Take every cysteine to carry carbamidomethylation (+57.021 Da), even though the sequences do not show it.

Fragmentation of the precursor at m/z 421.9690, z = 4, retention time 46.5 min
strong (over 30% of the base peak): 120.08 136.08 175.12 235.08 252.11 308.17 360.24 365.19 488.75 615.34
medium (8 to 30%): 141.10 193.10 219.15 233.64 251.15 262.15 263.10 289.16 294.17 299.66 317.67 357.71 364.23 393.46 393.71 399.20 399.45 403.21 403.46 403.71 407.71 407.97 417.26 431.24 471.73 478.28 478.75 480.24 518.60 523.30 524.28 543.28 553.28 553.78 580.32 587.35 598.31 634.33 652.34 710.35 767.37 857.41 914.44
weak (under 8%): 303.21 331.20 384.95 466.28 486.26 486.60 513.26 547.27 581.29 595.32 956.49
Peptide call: NHLLHVFDEYK[+114.0429]R, probability 99%
PTMs: a diglycine remnant of ubiquitin on K11 | Formula: C76H113N23O21 | Monoisotopic mass: 1683.8481 Da | Bond coverage: 11 of 11 | Observed mass: 1683.847 Da | Residues the ladder does not order: none
Fragment ions:
120.08: imm. F
136.08: imm. Y
175.12: y(1)+
235.08: b(2)-NH3+
251.15: int(HL)
252.11: b(2)+
263.10: int(FD)
299.66: b(5)-NH3++
308.17: b(5)++
357.71: b(6)++
364.23: int(HLL)
365.19: b(3)+
393.46: y(11)++++
393.71: y(11)++++ iso1
417.26: y(2)+
431.24: b(7)++
478.28: b(4)+
480.24: b(8)-NH3++
488.75: b(8)++
524.28: y(11)+++
553.28: b(9)++
553.78: b(9)++ iso1
580.32: y(3)+
598.31: b(5)-NH3+
615.34: b(5)+

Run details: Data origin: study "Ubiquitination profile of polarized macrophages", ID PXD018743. The sample material stems from Mus musculus. The sample: material: macrophages; treatment: vehicle (PBS); extract: K-ε-GG ubiquitin remnant peptide enrichment. Protease used: trypsin. The instrument was Q Exactive, and the fragmentation method was HCD.